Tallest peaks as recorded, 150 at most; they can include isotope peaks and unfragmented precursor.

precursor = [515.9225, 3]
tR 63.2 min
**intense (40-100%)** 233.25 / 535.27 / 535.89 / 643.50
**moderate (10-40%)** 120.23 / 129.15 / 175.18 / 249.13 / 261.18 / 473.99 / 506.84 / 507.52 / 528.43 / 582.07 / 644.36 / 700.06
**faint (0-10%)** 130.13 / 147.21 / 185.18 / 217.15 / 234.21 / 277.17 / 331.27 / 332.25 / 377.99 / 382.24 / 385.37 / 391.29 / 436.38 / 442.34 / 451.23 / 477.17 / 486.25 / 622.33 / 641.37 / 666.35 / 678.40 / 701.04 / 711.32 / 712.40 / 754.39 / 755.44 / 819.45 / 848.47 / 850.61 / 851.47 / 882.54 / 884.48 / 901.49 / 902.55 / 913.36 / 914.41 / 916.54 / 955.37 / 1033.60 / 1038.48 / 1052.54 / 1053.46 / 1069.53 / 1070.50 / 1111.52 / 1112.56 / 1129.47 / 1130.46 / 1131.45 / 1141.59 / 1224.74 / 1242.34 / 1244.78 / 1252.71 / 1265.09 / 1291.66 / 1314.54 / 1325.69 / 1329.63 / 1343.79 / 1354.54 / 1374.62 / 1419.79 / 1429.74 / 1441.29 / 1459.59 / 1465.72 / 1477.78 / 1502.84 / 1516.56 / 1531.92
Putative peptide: FITDPAYFMERR - very strong
Mods: none
Chemical formula: C71H104N18O19S
Monoisotopic mass: 1544.7446 Da
Error: +0.7 ppm
Bond coverage: 6 of 11
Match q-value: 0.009
From protein: Huntingtin-associated protein 1 (Hap1, O35668)
Position in protein: 440-451
Precursor neutral mass: 1544.746 Da
Fragment assignments: y8++ at 535.27 | y10++ at 643.50 | a2 at 233.25 | immonium F at 120.23 | y11++ at 700.06 | b2 at 261.18 | y1 at 175.18 | y2 at 331.27 | y6++ at 451.23 | b4 at 477.17 | y6-NH3 at 884.48

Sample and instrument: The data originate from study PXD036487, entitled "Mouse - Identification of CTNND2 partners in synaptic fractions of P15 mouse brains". Organism: Mus musculus. Experimental condition: strain: Swiss; material: brain synaptic membrane fraction; time: postnatal day 15. Peptides were produced with trypsin as the protease. Mass spectrometer: Orbitrap Fusion. Fragmentation method: HCD. Low-resolution MS/MS; allow 0.5 m/z on fragment masses.